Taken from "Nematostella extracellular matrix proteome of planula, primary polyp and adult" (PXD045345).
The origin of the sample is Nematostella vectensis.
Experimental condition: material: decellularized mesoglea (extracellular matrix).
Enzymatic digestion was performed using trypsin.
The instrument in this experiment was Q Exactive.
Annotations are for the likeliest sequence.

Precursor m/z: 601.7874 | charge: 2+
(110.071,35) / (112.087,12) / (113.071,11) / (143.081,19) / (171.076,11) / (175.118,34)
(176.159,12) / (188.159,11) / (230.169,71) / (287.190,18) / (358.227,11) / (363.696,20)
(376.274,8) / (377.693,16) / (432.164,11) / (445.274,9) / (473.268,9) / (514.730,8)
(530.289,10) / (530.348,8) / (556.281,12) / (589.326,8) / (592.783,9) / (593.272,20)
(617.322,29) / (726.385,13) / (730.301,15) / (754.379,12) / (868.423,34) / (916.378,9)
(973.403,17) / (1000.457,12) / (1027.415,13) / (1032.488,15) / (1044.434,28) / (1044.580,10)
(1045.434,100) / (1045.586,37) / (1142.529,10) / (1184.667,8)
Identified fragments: 175.118 = y1 +R | 730.301 = y6 | 916.378 = y7 +W | 287.190 = b1 +[TMT6plex]-G | 473.268 = b2 +W | 530.289 = b3 +G | 617.322 = b4 +S | 754.379 = b5 +H | 377.693 = b5++ | 868.423 = b6 +N | 514.730 = b7++ +C[Carbamidomethyl] | 432.164 = y3-NH3 | 445.274 = a2 | 589.326 = a4 | 726.385 = a5 | 592.783 = precursor-H2O++ | 593.272 = precursor-NH3++ | 110.071 = H immonium | 112.087 = R-NH3 immonium | 230.169 = tag ion
Candidate: [TMT6plex]-GWGSHNC[Carbamidomethyl]R
Confidence in the match: confident
Formula: C47[13C]4H76N17[15N]O14S | Monoisotopic mass: 1201.5614 Da | Precursor mass error: -0.9 ppm | Share of listed intensity explained: 51% | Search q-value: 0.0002 | Protein: SRCR domain-containing protein (NEMVEDRAFT_v1g48576, A7T4M7)